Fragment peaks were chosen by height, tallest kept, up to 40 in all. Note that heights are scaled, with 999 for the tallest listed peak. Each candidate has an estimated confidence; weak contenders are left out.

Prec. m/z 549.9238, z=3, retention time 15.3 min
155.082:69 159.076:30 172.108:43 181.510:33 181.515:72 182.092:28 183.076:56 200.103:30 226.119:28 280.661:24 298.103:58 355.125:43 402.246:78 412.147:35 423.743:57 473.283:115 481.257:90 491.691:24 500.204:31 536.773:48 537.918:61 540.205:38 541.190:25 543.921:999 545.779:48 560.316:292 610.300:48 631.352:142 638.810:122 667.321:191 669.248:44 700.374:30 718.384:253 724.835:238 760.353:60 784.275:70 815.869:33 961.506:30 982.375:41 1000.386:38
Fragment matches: y3 = 402.246, y4 = 473.283, y5 = 560.316, y5(2+) = 280.661, y6 = 631.352, y7 = 718.384, y8(2+) = 423.743, y9 = 961.506, y9(2+) = 481.257, y10(2+) = 545.779, y11(2+) = 610.300, y12(2+) = 638.810, y13(2+) = 667.321, y14(2+) = 724.835, y15(2+) = 760.353, b2 = 200.103, y7-H2O = 700.374, y10-H2O(2+) = 536.773, b2-H2O = 182.092, b2-NH3 = 183.076, b3-NH3 = 298.103, b4-NH3 = 355.125, b5-NH3 = 412.147, b6-H2O = 540.205, b6-NH3 = 541.190, b7-H2O = 669.248, b8-H2O = 784.275, b10-NH3 = 1000.386, b10-H2O(2+) = 500.204, a2 = 172.108, precursor-H2O(3+) = 543.921, int SA = 159.076
Plausible peptides:
1) QADGGEEDKSASAQVR [99%]
Modifications: none
Molecular formula: C64H106N22O29
Error: -0.0 ppm
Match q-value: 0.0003
Species: Chlamydomonas reinhardtii

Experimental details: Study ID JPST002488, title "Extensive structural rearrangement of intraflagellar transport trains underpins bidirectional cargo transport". The sample derives from Chlamydomonas reinhardtii. The proteins were cleaved with trypsin. Data were collected on Orbitrap Eclipse.